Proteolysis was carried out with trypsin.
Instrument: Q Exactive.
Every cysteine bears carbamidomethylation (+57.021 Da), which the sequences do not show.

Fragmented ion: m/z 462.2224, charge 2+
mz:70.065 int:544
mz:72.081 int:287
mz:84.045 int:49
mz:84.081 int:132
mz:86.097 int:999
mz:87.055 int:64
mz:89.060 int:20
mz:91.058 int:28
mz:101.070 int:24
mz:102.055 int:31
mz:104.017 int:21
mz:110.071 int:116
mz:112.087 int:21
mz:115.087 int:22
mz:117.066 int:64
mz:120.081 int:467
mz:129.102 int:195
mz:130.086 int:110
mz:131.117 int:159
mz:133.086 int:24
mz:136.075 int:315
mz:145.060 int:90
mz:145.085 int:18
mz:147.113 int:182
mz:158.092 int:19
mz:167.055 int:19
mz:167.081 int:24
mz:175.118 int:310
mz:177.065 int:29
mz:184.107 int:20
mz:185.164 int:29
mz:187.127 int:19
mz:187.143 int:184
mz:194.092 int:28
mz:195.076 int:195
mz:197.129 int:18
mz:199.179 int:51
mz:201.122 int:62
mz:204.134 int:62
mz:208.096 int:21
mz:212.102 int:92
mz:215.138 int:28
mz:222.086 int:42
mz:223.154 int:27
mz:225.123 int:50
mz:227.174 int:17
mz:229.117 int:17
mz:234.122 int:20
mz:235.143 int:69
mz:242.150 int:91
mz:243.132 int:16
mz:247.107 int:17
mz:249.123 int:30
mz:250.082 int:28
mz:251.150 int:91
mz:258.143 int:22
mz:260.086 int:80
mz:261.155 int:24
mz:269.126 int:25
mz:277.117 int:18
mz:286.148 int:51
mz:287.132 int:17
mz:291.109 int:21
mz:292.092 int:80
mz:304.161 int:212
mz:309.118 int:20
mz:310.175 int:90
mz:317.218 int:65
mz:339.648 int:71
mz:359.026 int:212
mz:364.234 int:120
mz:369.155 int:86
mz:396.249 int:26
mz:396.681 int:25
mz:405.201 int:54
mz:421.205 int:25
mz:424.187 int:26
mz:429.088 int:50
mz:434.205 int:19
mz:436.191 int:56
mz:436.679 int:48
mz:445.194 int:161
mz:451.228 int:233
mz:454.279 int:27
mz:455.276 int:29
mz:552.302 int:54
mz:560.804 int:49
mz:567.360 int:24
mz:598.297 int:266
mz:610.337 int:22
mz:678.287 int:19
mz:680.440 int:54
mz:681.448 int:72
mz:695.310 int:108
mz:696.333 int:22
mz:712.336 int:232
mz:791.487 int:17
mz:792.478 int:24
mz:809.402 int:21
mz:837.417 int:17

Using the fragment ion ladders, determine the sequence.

Precursor record: m/z 462.2224 | charge 2+ | neutral mass 922.430 Da.

y ladder, read from the C-terminal end, beginning with water plus a proton (19.018):
y1 175.118: +156.100 = R
y2 304.161: +129.043 = E
y3 451.228: +147.067 = F
y4 598.297: +147.069 = F
y5 712.336: +114.039 = N
Step from the final y ion to the whole peptide (MH+): 211.10 = perhaps N + P (order unknown)

So far the sequence reads [211.10 Da]NFFER, with masses in place of the unread parts.

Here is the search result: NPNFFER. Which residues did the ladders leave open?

Gap 211.10 -> NP (211.096)
Whole peptide: calculated 922.430 Da, measured 922.430.

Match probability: 99%
Fragment matches: 70.065 [imm(P)], 84.045 [imm(E-H2O)], 87.055 [a1], 102.055 [imm(E)], 112.087 [imm(R-NH3)], 120.081 [imm(F)], 158.092 [y1-NH3], 175.118 [y1], 184.107 [a2], 194.092 [b2-H2O], 195.076 [b2-NH3], 212.102 [b2], 286.148 [y2-H2O], 287.132 [y2-NH3], 304.161 [y2], 309.118 [b3-NH3], 405.201 [y6(2+)], 424.187 [int(FFE)], 434.205 [y3-NH3], 451.228 [y3], 598.297 [y4], 695.310 [y5-NH3], 712.336 [y5]